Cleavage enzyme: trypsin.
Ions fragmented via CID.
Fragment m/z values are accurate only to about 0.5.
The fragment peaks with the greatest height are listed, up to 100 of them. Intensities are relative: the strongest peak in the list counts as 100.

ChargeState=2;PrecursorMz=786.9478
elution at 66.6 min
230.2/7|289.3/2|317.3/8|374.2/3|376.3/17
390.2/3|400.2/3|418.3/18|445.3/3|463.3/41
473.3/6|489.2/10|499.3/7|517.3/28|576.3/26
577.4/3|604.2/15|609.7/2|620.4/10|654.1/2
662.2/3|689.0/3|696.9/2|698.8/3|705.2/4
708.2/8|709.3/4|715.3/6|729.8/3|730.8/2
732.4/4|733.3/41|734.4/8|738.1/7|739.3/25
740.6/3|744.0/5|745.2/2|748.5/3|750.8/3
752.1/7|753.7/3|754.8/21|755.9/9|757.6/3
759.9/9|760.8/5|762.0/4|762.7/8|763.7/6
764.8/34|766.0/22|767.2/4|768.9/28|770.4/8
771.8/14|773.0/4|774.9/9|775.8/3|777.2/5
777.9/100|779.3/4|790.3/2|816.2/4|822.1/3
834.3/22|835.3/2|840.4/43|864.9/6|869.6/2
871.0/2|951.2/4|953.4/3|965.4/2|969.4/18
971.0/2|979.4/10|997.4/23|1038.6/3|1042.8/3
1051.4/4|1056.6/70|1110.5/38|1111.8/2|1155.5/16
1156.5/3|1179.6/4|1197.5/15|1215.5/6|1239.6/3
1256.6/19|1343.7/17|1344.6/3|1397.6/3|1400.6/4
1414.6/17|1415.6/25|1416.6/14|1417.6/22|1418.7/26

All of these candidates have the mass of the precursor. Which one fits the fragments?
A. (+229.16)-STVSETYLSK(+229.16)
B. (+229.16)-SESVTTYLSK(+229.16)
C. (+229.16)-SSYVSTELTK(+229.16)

(+229.16)-STVSETYLSK(+229.16) (A).

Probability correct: 99%
Peak identities: 376.3: y1 +K(+229.16), 463.3: y2 +S, 576.3: y3 +L, 739.3: y4 +Y, 840.4: y5 +T, 969.4: y6 +E, 1056.6: y7 +S, 1155.5: y8 +V, 1256.6: y9 +T, 317.3: b1 +(+229.16)-S, 418.3: b2 +T, 517.3: b3 +V, 604.2: b4 +S, 733.3: b5 +E, 834.3: b6 +T, 997.4: b7 +Y, 1110.5: b8 +L, 1197.5: b9 +S, 445.3: y2-H2O, 1038.6: y7-H2O, 1239.6: y9-NH3, 400.2: b2-H2O, 499.3: b3-H2O, 715.3: b5-H2O, 979.4: b7-H2O, 1179.6: b9-H2O, 390.2: a2, 489.2: a3, 777.9: parent-H2O++, 577.4: y3 isotope, 734.4: b5 isotope, 835.3: b6 isotope, 1156.5: y8 isotope